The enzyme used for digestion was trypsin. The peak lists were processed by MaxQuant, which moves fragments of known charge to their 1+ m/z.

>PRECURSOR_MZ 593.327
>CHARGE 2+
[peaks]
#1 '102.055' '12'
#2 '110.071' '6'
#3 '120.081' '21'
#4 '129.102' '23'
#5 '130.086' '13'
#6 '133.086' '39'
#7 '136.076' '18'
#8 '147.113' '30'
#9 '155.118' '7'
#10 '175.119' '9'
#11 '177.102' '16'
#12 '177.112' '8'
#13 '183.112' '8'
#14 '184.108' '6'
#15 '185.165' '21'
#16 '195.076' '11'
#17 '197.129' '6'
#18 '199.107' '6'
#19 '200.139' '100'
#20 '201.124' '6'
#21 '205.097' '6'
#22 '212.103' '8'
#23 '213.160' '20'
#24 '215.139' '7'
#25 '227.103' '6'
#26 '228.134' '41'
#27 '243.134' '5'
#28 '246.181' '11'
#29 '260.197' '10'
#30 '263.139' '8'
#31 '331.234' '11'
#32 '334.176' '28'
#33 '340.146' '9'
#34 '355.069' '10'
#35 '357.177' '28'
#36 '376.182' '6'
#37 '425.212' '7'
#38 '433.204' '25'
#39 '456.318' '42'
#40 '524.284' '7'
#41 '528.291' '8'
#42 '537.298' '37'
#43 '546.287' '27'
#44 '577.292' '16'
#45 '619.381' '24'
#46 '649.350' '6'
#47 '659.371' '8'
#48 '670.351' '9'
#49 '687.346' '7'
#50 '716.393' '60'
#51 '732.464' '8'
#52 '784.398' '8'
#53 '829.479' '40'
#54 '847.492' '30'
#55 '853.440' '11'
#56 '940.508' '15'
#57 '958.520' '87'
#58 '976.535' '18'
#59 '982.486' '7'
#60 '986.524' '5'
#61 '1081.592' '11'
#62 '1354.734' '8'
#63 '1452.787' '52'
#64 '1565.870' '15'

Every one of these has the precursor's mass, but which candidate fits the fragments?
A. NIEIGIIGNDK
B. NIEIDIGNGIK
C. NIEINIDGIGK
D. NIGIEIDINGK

Selected: A, NIEIGIIGNDK. Matched b and y fragment ions: 10 for A, 7 for B, 6 for C and 5 for D.

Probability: 99%
Labelled peaks: {"Imm-E": 102.06, "y(1)-H2O": 129.10, "y(1)-NH3": 130.09, "y(1)": 147.11, "a(2)": 200.14, "int(IE-CO)": 215.14, "b(2)": 228.13, "int(IE)": 243.13, "b(3)-NH3": 340.15, "b(3)": 357.18, "y(3)": 376.18, "y(4)": 433.20, "y(5)": 546.29, "y(6)": 659.37, "y(7)": 716.39, "y(8)": 829.48, "y(9)-H2O": 940.51, "y(9)": 958.52}